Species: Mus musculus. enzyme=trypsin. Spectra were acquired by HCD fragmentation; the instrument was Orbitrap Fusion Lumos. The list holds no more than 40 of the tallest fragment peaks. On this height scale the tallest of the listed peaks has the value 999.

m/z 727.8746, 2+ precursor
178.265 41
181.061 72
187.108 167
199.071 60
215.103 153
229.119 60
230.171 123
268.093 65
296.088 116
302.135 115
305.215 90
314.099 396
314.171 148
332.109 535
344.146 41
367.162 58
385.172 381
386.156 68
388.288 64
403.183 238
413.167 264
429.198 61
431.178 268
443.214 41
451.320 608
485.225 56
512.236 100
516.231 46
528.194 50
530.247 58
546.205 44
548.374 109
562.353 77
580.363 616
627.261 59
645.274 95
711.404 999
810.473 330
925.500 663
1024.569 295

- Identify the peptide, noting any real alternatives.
  ESDVVDVMEK(tmtpro)
P(correct): 0.99

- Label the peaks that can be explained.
  187.108 -> int(DV-CO), 199.071 -> b2-H2O, 215.103 -> int(DV), 302.135 -> int(SDV), 305.215 -> intact tag, 314.099 -> b3-H2O, 314.171 -> int(DVV), 332.109 -> b3, 403.183 -> a4, 413.167 -> b4-H2O, 429.198 -> int(DVVD), 431.178 -> b4, 451.320 -> y1, 512.236 -> b5-H2O, 530.247 -> b5, 562.353 -> y2-H2O, 580.363 -> y2, 627.261 -> b6-H2O, 645.274 -> b6, 711.404 -> y3, 810.473 -> y4, 925.500 -> y5, 1024.569 -> y6

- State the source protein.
  Sorbin and SH3 domain-containing protein 2 (Sorbs2, Q3UTJ2), residues 1144 to 1153.